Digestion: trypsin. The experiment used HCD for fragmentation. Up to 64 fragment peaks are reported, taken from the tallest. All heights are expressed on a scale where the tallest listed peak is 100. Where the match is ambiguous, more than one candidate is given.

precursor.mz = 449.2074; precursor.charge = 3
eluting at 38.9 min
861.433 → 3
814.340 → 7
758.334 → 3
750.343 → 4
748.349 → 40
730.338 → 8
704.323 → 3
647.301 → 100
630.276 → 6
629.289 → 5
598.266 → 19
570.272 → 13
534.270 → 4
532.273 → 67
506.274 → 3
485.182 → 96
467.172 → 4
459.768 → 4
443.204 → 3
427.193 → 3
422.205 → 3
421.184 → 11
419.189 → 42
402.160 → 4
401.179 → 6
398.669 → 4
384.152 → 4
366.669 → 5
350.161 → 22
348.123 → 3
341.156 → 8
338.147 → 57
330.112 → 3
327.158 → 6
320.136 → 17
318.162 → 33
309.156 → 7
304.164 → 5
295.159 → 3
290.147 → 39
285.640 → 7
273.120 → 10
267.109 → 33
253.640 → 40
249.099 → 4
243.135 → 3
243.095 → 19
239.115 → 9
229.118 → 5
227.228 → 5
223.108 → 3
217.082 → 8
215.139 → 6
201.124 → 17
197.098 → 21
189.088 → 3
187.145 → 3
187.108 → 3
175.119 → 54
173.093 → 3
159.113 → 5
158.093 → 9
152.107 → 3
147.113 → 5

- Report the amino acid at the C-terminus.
  Arginine [R].

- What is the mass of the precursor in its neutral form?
  A neutral mass of 1344.600 Da follows from (m/z − 1.00728) × 3.

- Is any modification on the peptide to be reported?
  Yep: oxidation on M4.

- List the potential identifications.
  HEAM(ox)ITDLEDR - 99%

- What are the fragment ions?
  {"y1-NH3": 158.09, "y1": 175.12, "int. IT-CO": 187.15, "int. TD-CO": 189.09, "int. DL-CO": 201.12, "int. IT": 215.14, "int. TD": 217.08, "int. DL": 229.12, "a2": 239.12, "b4²⁺": 243.10, "int. LE": 243.14, "b2-H2O": 249.10, "b2": 267.11, "y2-NH3": 273.12, "y2": 290.15, "b3-H2O": 320.14, "int. EAM(ox)-H2O": 330.11, "b3": 338.15, "b6-H2O²⁺": 341.16, "int. EAM(ox)": 348.12, "b6²⁺": 350.16, "b7-H2O²⁺": 398.67, "y3-H2O": 401.18, "y3-NH3": 402.16, "y3": 419.19, "b4-CH4SO": 421.18, "precursor-H2O³⁺": 443.20, "b4-H2O": 467.17, "b4": 485.18, "y4": 532.27, "b5-CH4SO": 534.27, "a5": 570.27, "b5": 598.27, "y5-H2O": 629.29, "y5-NH3": 630.28, "y5": 647.30, "y6-H2O": 730.34, "y6": 748.35, "b7-CH4SO": 750.34, "b7": 814.34, "y7": 861.43}